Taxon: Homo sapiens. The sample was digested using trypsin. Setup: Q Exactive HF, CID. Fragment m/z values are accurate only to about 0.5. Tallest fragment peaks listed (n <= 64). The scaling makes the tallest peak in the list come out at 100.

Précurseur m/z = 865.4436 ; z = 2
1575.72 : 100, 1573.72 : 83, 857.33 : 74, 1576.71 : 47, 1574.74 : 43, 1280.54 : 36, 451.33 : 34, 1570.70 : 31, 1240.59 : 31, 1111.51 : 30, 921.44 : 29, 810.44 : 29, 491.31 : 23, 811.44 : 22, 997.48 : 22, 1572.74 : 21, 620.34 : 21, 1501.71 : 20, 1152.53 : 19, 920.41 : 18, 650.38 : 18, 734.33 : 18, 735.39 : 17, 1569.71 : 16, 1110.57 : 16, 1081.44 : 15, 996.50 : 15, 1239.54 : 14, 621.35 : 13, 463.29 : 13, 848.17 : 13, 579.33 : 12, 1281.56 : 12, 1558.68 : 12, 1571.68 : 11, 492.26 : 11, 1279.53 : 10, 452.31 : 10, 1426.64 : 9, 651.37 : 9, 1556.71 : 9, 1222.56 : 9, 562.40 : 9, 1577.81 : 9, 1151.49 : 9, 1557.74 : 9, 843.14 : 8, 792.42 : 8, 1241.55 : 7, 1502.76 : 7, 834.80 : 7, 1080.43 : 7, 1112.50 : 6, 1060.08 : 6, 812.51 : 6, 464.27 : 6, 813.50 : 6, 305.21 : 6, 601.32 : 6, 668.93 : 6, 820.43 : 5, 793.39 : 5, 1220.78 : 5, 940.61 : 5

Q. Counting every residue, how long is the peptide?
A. The peptide has 9 residues.

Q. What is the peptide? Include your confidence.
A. (+304.21)-WENGEC(+57.02)AQK(+304.21)
Confidence: 0.99

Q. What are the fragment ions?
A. y1 +K(+304.21) 451.33; y2 +Q 579.33; y3 +A 650.38; y4 +C(+57.02) 810.44; y6 +GE 996.50; y7 +N 1110.57; y8 +E 1239.54; b1 +(+304.21)-W 491.31; b2 +E 620.34; b3 +N 734.33; b5 +GE 920.41; b6 +C(+57.02) 1080.43; b7 +A 1151.49; b8 +Q 1279.53; y2-NH3 562.40; y4-H2O 792.42; y5-H2O 921.44; y8-NH3 1222.56; a1 463.29; p-NH3 2+ 857.33; y1 isotope 452.31; y3 isotope 651.37

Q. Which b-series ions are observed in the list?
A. b1, b2, b3, b5, b6, b7 and b8.